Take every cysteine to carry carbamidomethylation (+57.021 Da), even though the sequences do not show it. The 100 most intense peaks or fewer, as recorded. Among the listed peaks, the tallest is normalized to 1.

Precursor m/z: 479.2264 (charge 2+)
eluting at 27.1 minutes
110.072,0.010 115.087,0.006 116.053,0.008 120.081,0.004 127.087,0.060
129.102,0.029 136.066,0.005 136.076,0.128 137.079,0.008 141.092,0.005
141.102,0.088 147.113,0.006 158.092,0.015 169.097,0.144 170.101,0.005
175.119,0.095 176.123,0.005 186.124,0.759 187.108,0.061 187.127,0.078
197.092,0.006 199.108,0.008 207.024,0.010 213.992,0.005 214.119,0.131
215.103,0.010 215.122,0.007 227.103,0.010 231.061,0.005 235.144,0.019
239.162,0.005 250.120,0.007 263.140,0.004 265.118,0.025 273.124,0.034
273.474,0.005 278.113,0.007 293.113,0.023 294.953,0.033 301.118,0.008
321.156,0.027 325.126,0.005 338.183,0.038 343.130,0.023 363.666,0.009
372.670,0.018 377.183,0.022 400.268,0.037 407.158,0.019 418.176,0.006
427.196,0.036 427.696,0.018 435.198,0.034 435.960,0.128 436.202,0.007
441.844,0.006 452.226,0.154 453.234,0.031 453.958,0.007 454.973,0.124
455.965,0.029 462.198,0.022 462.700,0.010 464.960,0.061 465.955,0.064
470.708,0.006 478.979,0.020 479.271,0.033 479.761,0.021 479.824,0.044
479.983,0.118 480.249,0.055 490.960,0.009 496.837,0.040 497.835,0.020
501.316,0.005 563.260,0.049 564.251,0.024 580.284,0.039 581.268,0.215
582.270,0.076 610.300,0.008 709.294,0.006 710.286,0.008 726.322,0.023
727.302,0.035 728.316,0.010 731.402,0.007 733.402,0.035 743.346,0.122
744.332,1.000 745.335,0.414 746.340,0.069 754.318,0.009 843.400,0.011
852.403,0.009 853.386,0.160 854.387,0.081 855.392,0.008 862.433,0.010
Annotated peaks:
175.12: y1
338.18: y2
452.23: y3
581.27: y4
744.33: y5
372.67: y5(2+)
843.40: y6
214.12: b2
377.18: b3
158.09: y1-NH3
321.16: y2-NH3
435.20: y3-NH3
563.26: y4-H2O
727.30: y5-NH3
197.09: b2-NH3
186.12: a2
470.71: parent-NH3(2+)
235.14: internal VY-CO
250.12: internal NY-CO
263.14: internal VY
265.12: internal YQ(+0.98)-CO
278.11: internal NY
293.11: internal YQ(+0.98)
407.16: internal YQ(+0.98)N
136.08: Y immonium
137.08: Y immonium M+1
176.12: y1 M+1
187.13: a2 M+1
215.12: b2 M+1
436.20: y3-NH3 M+1
582.27: y4 M+1
745.34: y5 M+1
746.34: y5 M+2
Likeliest peptide: NVYQ(+0.98)NYR, 0.99
Modified residues: deamidation on Q4; Molecular formula: C42H60N12O14; Calculated monoisotopic mass: 956.4352 Da; Share of listed intensity explained: 63%; Protein: Exocyst complex component 8 (EXOC8, Q8IYI6); Protein positions: 62-68; Protein's organism: Homo sapiens

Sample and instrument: The sample was obtained from Homo sapiens. Proteins were proteolysed with trypsin. Dissociation method: HCD.